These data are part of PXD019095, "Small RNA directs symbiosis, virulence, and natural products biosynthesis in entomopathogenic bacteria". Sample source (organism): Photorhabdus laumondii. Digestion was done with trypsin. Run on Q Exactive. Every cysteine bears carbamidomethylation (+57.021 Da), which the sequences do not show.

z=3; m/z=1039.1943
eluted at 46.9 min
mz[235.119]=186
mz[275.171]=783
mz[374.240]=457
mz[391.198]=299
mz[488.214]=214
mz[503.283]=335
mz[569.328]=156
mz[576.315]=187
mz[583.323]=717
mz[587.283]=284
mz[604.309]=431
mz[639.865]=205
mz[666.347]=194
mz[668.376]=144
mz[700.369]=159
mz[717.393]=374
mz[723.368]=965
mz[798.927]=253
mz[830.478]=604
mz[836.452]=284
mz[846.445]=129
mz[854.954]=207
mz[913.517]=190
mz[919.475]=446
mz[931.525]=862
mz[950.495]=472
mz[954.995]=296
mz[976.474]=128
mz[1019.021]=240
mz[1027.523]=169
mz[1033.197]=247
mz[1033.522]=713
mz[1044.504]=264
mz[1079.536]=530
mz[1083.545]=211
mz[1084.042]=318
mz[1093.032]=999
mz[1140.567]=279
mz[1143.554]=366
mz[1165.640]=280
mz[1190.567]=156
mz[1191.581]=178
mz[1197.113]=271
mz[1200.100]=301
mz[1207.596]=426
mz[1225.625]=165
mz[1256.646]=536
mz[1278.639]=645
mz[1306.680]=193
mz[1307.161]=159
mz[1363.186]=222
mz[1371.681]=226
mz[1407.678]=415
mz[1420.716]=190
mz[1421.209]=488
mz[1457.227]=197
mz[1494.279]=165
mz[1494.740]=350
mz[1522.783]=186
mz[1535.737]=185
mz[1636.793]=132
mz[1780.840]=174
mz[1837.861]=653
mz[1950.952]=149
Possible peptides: {"KFDNVLLTPHIGGSTQEAQENIGYEVAGK": "almost certain, 99%"}
Molecular formula: C137H215N37O46
Mass error: -0.4 ppm
Intensity explained: 92%
Bonds covered: 23 of 28
From protein: D-3-phosphoglycerate dehydrogenase (serA, A0A6L9JLX6)
Location: 283-311
Protein's organism: Photorhabdus laumondii
Neutral mass: 3114.561 Da
Order not shown by the fragments: K1-F2, N4-V5, G13-S14, A27-K29
Peak labels:
| m/z | ion |
|---|---|
| 1093.032 | y21²⁺ |
| 723.368 | y7 |
| 931.525 | b8 |
| 275.171 | y3 |
| 583.323 | b10²⁺ |
| 1033.522 | precursor-NH3³⁺ |
| 1837.861 | y18 |
| 1278.639 | y12 |
| 830.478 | b7 |
| 1256.646 | y24²⁺ |
| 1079.536 | y10 |
| 1421.209 | b26²⁺ |
| 950.495 | y9 |
| 374.240 | y4 |
| 919.475 | b17²⁺ |
| 604.309 | b5 |
| 1207.596 | y11 |
| 1407.678 | y13 |
| 717.393 | b6 |
| 1143.554 | y22²⁺ |
| 503.283 | y5 |
| 1084.042 | b20²⁺ isotope |
| 1200.100 | y23²⁺ |
| 391.198 | b3 |
| 954.995 | b18²⁺ |
| 587.283 | b5-NH3 |
| 836.452 | y8 |
| 1165.640 | b10 |
| 1140.567 | b21²⁺ |
| 1197.113 | b22²⁺ |
| 1044.504 | y20²⁺ |
| 1033.197 | precursor-H2O³⁺ |
| 1019.021 | b19²⁺ |
| 1371.681 | b25²⁺ |
| 1363.186 | y26²⁺ |
| 488.214 | b4-NH3 |
| 1083.545 | b20²⁺ |
| 854.954 | b16²⁺ |
| 639.865 | b11²⁺ |
| 666.347 | y6 |
| 913.517 | b8-H2O |
| 1420.716 | y27²⁺ |
| 576.315 | a5 |
| 235.119 | int PH |
| 1535.737 | y14 |
| 1191.581 | y23-NH3²⁺ |
| 1780.840 | y17 |
| 1225.625 | b23²⁺ |
| 1307.161 | b24²⁺ |
| 700.369 | b6-NH3 |
| 1190.567 | y11-NH3 |
| 1950.952 | y19 |
| 668.376 | b12²⁺ |
| 1636.793 | y15 |
| 846.445 | b16-NH3²⁺ |